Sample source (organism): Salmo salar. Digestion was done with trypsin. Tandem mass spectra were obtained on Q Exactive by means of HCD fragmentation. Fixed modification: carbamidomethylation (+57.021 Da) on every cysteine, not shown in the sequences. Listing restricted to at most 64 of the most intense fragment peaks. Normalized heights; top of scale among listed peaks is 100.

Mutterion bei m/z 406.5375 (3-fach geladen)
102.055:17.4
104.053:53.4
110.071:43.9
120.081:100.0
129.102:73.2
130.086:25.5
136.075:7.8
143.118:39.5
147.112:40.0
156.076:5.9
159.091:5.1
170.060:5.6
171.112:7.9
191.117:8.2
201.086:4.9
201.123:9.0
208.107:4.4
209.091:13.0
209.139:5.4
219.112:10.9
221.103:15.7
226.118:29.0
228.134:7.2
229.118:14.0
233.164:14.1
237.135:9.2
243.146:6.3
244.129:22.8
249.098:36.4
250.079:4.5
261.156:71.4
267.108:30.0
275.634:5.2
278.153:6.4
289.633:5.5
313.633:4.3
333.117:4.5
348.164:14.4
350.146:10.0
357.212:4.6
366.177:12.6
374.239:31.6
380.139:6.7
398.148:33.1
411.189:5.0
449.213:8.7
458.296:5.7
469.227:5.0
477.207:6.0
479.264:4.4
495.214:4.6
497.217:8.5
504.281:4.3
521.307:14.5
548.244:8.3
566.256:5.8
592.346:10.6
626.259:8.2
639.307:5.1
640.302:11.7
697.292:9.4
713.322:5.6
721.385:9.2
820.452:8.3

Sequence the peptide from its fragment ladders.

The neutral mass is 1216.591 Da for the 3+ precursor at m/z 406.5375.

y series, C-terminal end first, starting from the mass of water plus a proton (19.018):
y1 147.112: +128.094 = K
y2 261.156: +114.044 = N
y3 374.239: +113.083 = L/I
y4 521.307: +147.068 = F
y5 592.346: +71.039 = A
y6 721.385: +129.039 = E
y7 820.452: +99.067 = V
Whole peptide (MH+) minus the last y ion: 397.15 = an unread stretch

b series, N-terminal residue first, counted from a proton (1.007):
b? 398.148: +397.141 = an unread stretch
b? 497.217: +99.069 = V
b? 626.259: +129.042 = E
b? 697.292: +71.033 = A

Partial sequence: (397.141 Da)VEAFLNK. I and L are not distinguished.

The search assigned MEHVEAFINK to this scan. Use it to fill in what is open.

- MEH: calculated 397.142, observed 397.141
Peptide mass: 1216.591 Da (calculated).

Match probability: 99%
Assignments: y1 +K (147.11); y2 +N (261.16); y3 +I (374.24); y4 +F (521.31); y5 +A (592.35); y6 +E (721.39); y7 +V (820.45); y8^2+ +H (479.26); b3 +MEH (398.15); b4 +V (497.22); b5 +E (626.26); b5^2+ (313.63); b6 +A (697.29); y1-H2O (129.10); y1-NH3 (130.09); y2-H2O (243.15); y2-NH3 (244.13); y3-NH3 (357.21); y4-NH3 (504.28); b3-H2O (380.14); int. AF-CO (191.12); int. EA (201.09); int. VE-CO (201.12); int. HV-CO (209.14); int. AF (219.11); int. IN (228.13); int. VE (229.12); int. HV (237.14); int. EH-H2O (249.10); int. EH (267.11); int. EHV-H2O (348.16); int. EHV (366.18); immonium E (102.06); immonium M (104.05); immonium H (110.07); immonium F (120.08)